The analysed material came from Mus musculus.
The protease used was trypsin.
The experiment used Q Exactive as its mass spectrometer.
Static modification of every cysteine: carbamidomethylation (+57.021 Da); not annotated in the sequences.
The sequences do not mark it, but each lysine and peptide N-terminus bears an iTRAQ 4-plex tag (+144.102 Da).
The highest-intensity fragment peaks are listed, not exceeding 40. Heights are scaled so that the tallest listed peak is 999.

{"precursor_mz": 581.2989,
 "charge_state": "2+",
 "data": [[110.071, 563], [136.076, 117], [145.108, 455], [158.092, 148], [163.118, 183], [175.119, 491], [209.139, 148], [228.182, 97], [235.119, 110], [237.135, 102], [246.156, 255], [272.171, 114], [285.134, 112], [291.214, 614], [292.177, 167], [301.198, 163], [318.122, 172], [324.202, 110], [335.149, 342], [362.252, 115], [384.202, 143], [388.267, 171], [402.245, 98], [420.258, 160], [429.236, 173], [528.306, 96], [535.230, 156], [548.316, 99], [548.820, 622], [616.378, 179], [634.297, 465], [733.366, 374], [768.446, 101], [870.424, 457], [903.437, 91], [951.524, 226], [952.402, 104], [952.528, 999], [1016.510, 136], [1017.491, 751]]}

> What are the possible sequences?
* FHVVAECR [99%]

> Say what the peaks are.
110.071 [imm(H)]; 175.119 [y1]; 634.297 [y5]; 870.424 [y7]; 145.108 [intact tag]; 733.366 [y6]; 335.149 [y2]; 429.236 [b2]; 318.122 [y2-NH3]; 292.177 [b1]; 535.230 [y4]; 158.092 [y1-NH3]; 528.306 [b3]

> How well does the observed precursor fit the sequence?
m/z (calc) = 581.3014; error = -4.3 ppm.

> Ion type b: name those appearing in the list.
b1, b2 and b3.

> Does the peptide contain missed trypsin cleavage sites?
It has none.

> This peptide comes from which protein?
Aspartyl aminopeptidase (Dnpep, Q9Z2W0), residues 30 to 37; the same sequence is also encoded elsewhere (other genes: 1).